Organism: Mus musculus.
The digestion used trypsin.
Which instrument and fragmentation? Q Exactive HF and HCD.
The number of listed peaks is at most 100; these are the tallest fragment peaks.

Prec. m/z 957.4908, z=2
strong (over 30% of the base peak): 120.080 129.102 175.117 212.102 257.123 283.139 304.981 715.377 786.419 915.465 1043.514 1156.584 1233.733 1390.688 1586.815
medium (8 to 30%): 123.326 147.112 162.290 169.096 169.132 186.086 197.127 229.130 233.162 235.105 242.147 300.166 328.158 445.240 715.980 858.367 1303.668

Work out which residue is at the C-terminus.
Arginine, written R.

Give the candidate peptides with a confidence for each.
GGAAAPVSFLQEAGAAAAQAR
Estimated confidence: 99%

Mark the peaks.
120.080,Imm-F
169.096,internal AP
169.132,internal PV-28
175.117,y1
186.086,b3
197.127,internal PV
229.130,y2-17
235.105,internal SF
242.147,internal LQ
257.123,b4
300.166,a5
328.158,b5
445.240,y4
715.377,y8
786.419,y9
915.465,y10
1043.514,y11
1156.584,y12
1303.668,y13
1390.688,y14
1586.815,y16

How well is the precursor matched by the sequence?
The m/z should be 957.4950 in theory, so the error is -4.4 ppm.

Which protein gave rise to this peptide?
PNMA family member 6E (Pnma6e, A0A140LIU8), residues 181 to 201.

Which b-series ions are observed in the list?
b3, b4 and b5.

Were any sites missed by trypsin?
No site was missed.